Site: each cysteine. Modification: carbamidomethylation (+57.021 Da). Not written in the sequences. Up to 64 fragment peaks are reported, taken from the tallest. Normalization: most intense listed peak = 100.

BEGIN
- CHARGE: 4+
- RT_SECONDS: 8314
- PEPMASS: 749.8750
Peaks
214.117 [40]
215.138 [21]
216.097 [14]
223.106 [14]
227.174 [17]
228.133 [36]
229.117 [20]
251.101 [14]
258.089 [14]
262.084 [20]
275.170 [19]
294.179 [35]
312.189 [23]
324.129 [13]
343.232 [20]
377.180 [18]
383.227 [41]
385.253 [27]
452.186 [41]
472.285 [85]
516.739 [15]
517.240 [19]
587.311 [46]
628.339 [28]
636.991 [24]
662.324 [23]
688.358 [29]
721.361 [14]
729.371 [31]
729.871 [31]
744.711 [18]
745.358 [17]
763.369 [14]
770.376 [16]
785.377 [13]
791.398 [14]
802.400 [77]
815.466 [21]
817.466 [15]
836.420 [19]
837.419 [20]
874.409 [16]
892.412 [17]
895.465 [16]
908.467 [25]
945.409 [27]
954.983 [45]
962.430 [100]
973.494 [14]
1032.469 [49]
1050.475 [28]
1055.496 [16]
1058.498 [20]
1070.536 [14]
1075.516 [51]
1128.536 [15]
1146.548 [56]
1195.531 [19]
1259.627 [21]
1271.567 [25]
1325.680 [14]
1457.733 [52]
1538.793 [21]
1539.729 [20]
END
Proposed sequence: ADHQPLTEASYVNIPTIALCNTDSPLR (confidence 99%)
Modifications: only the fixed ones | Monoisotopic mass: 2995.4709 Da | Precursor mass error: -0.0 ppm | Matched intensity: 70% | Backbone bonds with an ion: 16 of 26 | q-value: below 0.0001 | Order not shown by the fragments: A1-H3, P5-L6, A9-S10, Y11-I14, P15-T16, P25-R27
Identified fragments: y8 = 962.430, y4 = 472.285, y7 = 802.400, y10 = 1146.548, y13 = 1457.733, y9 = 1075.516, b10-H2O = 1032.469, y5 = 587.311, internal PTIA = 383.227, b4 = 452.186, internal VN = 214.117, y4-NH3++ = 228.133, internal PLT-H2O = 294.179, y13++ 13C = 729.871, y13++ = 729.371, y6 = 688.358, b10 = 1050.475, y8-NH3 = 945.409, y3 = 385.253, internal PLT = 312.189, b6 = 662.324, internal LT = 215.138, y11 = 1259.627, b14 = 1539.729, b10-H2O++ 13C = 517.240, b11-H2O = 1195.531, internal YVN = 377.180, b8 = 892.412, b14++ = 770.376, b8-H2O = 874.409, b10-H2O++ = 516.739, y10-H2O = 1128.536, internal NT = 216.097, internal SY-CO = 223.106, internal SY = 251.101, b7 = 763.369, y7-NH3 = 785.377, b3 = 324.129

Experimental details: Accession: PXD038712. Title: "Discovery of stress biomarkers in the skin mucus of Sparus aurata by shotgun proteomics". This one is from Sparus aurata. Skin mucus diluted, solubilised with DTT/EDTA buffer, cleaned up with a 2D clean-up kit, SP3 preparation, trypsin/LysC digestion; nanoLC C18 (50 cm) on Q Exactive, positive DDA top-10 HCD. Conditions of this sample: material: skin mucus; treatment: hypoxia. Protein digestion was performed with trypsin. Mass spectrometer: Q Exactive.